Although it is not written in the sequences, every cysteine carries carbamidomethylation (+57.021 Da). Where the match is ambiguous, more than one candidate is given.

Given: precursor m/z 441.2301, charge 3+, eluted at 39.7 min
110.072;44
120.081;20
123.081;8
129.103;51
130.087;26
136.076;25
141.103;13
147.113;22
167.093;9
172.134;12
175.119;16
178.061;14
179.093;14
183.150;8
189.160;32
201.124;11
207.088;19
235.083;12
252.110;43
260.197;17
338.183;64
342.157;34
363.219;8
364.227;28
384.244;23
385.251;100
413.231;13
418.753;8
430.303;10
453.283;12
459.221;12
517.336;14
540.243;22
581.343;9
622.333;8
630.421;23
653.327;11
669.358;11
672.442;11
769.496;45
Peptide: K[+114.0429]ESPLLSDYR
Estimated confidence: confident, 99%
PTMs: a diglycine remnant of ubiquitin on K1
Molecular formula: C57H92N16O20
Mass error: +0.8 ppm
Share of listed intensity explained: 18%
Cleavages seen: 5 of 9
Order taken from the database: K1-S3, P4-L5, S7-D8
Explained peaks:
136.076  immonium Y
175.119  y1+
338.183  y2+
459.221  b3+
540.243  y4+
653.327  y5+
669.358  b5+

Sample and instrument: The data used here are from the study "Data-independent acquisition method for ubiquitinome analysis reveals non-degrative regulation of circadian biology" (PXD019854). The origin of the sample is Homo sapiens. The study develops a data-independent acquisition workflow for antibody-enriched diGly (ubiquitin remnant) peptides and applies it to TNF signaling and the circadian ubiquitinome in human cell lines. The sample: strain: U2OS; material: cells; treatment: MG132 (proteasome inhibitor); dose: 10 µM; time: 4 h; medium: DMEM with 10% fetal bovine serum; extract: diGly (K-ε-GG) antibody enrichment; fraction: pool P1. Peptides were produced with trypsin as the protease. Fragmentation by HCD; spectra measured on Q Exactive.